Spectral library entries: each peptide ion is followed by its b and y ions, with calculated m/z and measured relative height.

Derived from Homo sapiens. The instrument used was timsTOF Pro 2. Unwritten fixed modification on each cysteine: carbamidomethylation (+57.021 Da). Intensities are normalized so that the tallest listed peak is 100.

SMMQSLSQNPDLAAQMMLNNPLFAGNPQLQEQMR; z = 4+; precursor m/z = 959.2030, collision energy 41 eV
515.26 87 y8++
563.26 88 y4
636.31 100 y11++
678.29 56 b6
691.32 62 y5
765.33 78 b7
766.39 54 y13++
804.40 60 y6
814.91 81 y14++
893.39 89 b8
928.96 60 y16++
932.46 59 y7
985.50 37 y17++
1007.43 58 b9
1029.51 100 y8
1051.02 72 y18++
1200.58 47 y10
1216.09 60 y21++
1271.62 84 y11
1403.63 38 b13
1418.68 57 y12
1531.77 61 y13

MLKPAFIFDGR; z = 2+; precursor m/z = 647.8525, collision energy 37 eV
232.14 11 y2
373.23 18 b3
470.28 7 b4
494.24 5 y4
607.32 9 y5
688.39 8 b6
754.39 24 y6
801.47 5 b7
825.43 24 y7
922.48 100 y8
948.54 8 b8
1050.57 12 y9
1063.56 8 b9
1120.59 6 b10
1163.66 11 y10

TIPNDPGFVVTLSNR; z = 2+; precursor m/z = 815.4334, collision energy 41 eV
289.16 42 y2
376.19 29 y3
426.23 44 b4
489.28 10 y4
541.26 43 b5
590.33 42 y5
689.39 100 y6
788.46 86 y7
842.40 15 b8
935.53 18 y8
941.47 27 b9
992.55 22 y9
1040.54 39 b10
1089.61 45 y10
1204.63 29 y11
1415.73 24 y13

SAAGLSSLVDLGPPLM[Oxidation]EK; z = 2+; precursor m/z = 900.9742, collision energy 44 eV
400.22 80 b5
574.28 100 b7
730.38 83 y6
786.44 63 b9
787.40 66 y7
900.49 63 y8
901.46 55 b10
1015.51 64 y9
1071.57 48 b12
1114.58 49 y10
1401.73 33 y13

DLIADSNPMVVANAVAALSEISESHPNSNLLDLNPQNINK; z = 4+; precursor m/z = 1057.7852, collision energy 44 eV
229.12 100 b2
342.20 98 b3
413.24 65 b4
470.76 22 y8++
488.28 82 y4
528.27 35 b5
528.28 48 y9++
615.30 64 b6
616.34 78 y5
713.39 45 y6
729.34 53 b7
827.44 55 y7
940.52 57 y8
957.43 7 b9
1055.55 49 y9
1056.50 52 b10
1067.53 81 y19++
1124.07 48 y20++
1155.57 8 b11
1168.63 65 y10
1188.59 66 y21++
1232.11 80 y22++
1288.65 67 y23++
1324.17 66 y24++
1359.69 59 y25++